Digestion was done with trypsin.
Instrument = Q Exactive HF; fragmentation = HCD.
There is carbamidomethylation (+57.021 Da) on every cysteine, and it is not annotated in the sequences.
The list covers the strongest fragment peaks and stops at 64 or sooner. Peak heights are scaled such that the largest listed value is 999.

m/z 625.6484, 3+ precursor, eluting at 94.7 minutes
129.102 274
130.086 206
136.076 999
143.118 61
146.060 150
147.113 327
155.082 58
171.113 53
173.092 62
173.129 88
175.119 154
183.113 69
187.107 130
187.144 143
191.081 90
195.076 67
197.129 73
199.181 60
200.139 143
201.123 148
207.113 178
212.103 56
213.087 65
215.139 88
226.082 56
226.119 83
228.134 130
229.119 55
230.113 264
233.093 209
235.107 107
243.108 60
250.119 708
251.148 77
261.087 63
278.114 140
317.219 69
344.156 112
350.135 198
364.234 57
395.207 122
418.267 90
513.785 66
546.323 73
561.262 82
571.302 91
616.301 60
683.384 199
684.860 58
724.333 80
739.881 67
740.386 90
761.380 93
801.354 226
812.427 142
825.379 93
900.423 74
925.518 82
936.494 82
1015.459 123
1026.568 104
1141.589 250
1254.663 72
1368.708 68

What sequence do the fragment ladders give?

With a charge of 3+, the precursor at m/z 625.6484 amounts to 1873.923 Da as a neutral molecule.

From the C-terminus, the y series, with water plus one proton (19.018) as its origin:
y1 147.113: +128.095 = K
y3 317.219: +170.106 = a mass that would fit A + V, or G + L/I
y4 418.267: +101.048 = T
y5 546.323: +128.056 = Q
y6 683.384: +137.061 = H
y7 812.427: +129.043 = E
y8 925.518: +113.091 = L/I
y9 1026.568: +101.050 = T
y10 1141.589: +115.021 = D
y11 1254.663: +113.074 = L/I
y12 1368.708: +114.045 = N
Last y ion to MH+: 506.22 = a gap of unknown composition

What the steps support is {506.22}NLDTLEHQT{170.106}K; they leave the rest open. Any L could be I.

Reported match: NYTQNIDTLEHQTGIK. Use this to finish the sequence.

506.22 = NYTQ (calculated 506.213)
170.106 = GI (calculated 170.106)
Total: 1873.917 Da calculated, 1873.923 Da from the precursor.

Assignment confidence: 99%
Peak identities: 129.102: y1-H2O, 130.086: y1-NH3, 136.076: immonium Y, 143.118: internal GI-CO, 147.113: y1, 171.113: internal GI, 187.144: internal TL-CO, 197.129: internal TL-H2O, 200.139: internal NI-CO, 201.123: y4-NH3++, 212.103: internal TQ-H2O, 215.139: internal TL, 228.134: internal NI, 229.119: internal ID, 230.113: internal TQ, 243.108: internal QN, 250.119: a2, 261.087: b2-NH3, 278.114: b2, 317.219: y3, 344.156: internal TQN, 418.267: y4, 513.785: y9++, 546.323: y5, 571.302: y10++, 683.384: y6, 684.860: y12++, 739.881: y13-H2O++, 740.386: y13-NH3++, 812.427: y7, 925.518: y8, 1026.568: y9, 1141.589: y10, 1254.663: y11, 1368.708: y12